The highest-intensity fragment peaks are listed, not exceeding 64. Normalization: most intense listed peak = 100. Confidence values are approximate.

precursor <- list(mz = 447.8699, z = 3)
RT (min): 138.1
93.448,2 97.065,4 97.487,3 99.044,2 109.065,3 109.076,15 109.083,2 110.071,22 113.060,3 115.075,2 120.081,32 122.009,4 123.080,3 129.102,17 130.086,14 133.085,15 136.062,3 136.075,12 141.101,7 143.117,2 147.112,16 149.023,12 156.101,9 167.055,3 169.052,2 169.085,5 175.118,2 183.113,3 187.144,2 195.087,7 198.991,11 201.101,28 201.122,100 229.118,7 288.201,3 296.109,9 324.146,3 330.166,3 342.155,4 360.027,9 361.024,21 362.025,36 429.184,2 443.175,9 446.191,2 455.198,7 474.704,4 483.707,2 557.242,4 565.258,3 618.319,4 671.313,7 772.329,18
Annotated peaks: 147.11 [y1] | 296.11 [y2] | 443.18 [y3] | 772.33 [y6] | 455.20 [y7²⁺] | 483.71 [y8²⁺] | 557.24 [y9²⁺] | 229.12 [b2] | 129.10 [y1-H2O] | 130.09 [y1-NH3] | 446.19 [y7-H2O²⁺] | 474.70 [y8-H2O²⁺] | 201.12 [a2] | 195.09 [GH internal] | 330.17 [SLE internal] | 342.16 [FGH internal] | 429.18 [FGHS internal] | 110.07 [imm. H] | 120.08 [imm. F]
Assignment: DIFGHSLEFC[Methylthio]K (confident, 99%)
Modifications: methylthio (MMTS) blocking on C10 | Molecular formula: C60H88N14O17S2 | Monoisotopic mass: 1340.5893 Da | Error: -1.1 ppm | Share of listed intensity explained: 53% | Backbone bonds with an ion: 7 of 10 | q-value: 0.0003 | Protein's organism: Saccharomyces cerevisiae | Order taken from the database: D1-I2, S6-E8

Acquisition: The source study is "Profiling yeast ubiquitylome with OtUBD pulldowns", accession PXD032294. Source organism: Saccharomyces cerevisiae. Conditions of this sample: material: whole cell lysate, affinity pulldown eluate; medium: YPD; time: mid-exponential phase. The protein sample was treated with trypsin for digestion. Analysis was carried out on Q Exactive.